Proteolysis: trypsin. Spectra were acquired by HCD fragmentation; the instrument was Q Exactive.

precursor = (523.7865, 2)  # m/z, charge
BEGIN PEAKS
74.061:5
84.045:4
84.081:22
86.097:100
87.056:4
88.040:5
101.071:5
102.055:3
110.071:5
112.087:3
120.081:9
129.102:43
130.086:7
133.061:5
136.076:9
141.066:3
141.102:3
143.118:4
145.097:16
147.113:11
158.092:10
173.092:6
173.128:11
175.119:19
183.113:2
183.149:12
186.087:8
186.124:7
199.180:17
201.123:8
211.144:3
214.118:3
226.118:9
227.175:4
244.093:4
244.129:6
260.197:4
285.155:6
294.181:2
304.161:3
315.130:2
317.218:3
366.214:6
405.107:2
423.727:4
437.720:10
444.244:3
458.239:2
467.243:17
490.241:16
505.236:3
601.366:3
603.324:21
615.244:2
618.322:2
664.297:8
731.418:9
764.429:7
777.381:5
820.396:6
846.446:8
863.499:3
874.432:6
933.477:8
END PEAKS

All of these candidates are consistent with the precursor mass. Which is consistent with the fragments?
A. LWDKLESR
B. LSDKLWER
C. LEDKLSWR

Choice B (LSDKLWER). Tally of matched b and y ions: 3 for A, 12 for B and 3 for C.

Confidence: near certain, 99%
Labelled peaks:
y1	175.119
y2	304.161
y3	490.241
y4	603.324
y5	731.418
y5++	366.214
y6	846.446
y6++	423.727
y7	933.477
y7++	467.243
b2	201.123
b4	444.244
y1-NH3	158.092
y7-H2O++	458.239
b2-H2O	183.113
a2	173.128
int(DK)	244.129
imm E-H2O	84.045
imm K-NH3	84.081
imm L/I	86.097
imm D	88.040
imm E	102.055
imm R-NH3	112.087